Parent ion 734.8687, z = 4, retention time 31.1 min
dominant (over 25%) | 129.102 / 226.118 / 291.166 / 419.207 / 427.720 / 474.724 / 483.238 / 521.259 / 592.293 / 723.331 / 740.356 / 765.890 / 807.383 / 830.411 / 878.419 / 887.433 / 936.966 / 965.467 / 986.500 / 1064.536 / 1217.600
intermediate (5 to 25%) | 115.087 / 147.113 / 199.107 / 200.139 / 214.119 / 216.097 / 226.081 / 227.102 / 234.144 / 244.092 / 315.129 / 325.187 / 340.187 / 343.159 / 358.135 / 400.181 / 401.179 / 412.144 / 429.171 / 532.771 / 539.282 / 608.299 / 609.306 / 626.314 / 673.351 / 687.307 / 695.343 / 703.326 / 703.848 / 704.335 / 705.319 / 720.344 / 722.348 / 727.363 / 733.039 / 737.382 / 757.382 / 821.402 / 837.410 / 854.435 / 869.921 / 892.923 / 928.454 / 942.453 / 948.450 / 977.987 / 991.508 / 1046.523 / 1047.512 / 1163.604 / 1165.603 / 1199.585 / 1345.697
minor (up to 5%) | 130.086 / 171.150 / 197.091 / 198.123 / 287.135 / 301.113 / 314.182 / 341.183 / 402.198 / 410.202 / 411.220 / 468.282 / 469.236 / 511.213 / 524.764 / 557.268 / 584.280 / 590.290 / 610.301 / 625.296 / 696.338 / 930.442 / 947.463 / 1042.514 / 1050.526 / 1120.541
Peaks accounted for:
  129.10 y1-H2O+
  130.09 y1-NH3+
  147.11 y1+
  198.12 internal-PQ-CO
  199.11 internal-PT
  200.14 internal-AK
  214.12 internal-VN
  216.10 internal-SQ
  226.08 internal-NE-H2O
  226.12 internal-PQ
  227.10 internal-PE
  234.14 y2+
  244.09 internal-NE
  287.14 internal-ASQ
  291.17 y3+
  301.11 internal-NEG
  314.18 internal-GGAK
  315.13 internal-EGGA
  325.19 internal-PQV
  340.19 internal-PEL
  341.18 b3+
  343.16 internal-VNE
  358.14 internal-NEGG
  400.18 internal-PTSN
  402.20 y4-H2O+
  410.20 b8-H2O++
  411.22 internal-PELA
  419.21 b8++
  468.28 internal-KPEL
  474.72 b9-NH3++
  483.24 b9++
  521.26 y5+
  532.77 b10++
  539.28 b5+
  592.29 y6+
  608.30 b6-H2O+
  609.31 y12++
  625.30 internal-PTSNPQ
  626.31 b6+
  673.35 y13++
  703.33 y7-NH3+
  703.85 b13++
  720.34 y7+
  722.35 b7-H2O+
  723.33 b7-NH3+
  733.04 y22+++
  737.38 y15++
  740.36 b7+
  757.38 y16-NH3++
  765.89 y16++
  807.38 y8+
  821.40 y17-H2O++
  830.41 y17++
  837.41 b8+
  878.42 y9+
  887.43 y18++
  928.45 y19-NH3++
  936.97 y19++
  947.46 b9-H2O+
  965.47 b9+
  977.99 y20-NH3++
  986.50 y20++
  991.51 y10+
  1046.52 b10-H2O+
  1047.51 b10-NH3+
  1050.53 y21++
  1064.54 b10+
  1120.54 y11+
  1163.60 b11+
  1199.59 y24++
  1217.60 y12+
  1345.70 y13+
Suggested sequence: [-17.0265]-QTKPTSNPQVVNEGGAKPELASQATEGSK
Reliability: confident
Formula: C123H202N36O47 | Share of listed intensity explained: 86% | Source protein: THUMP domain-containing protein 1 (THUMPD1, Q9NXG2) | Organism: Homo sapiens

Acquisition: Biological source: Homo sapiens. The fragments were produced by HCD.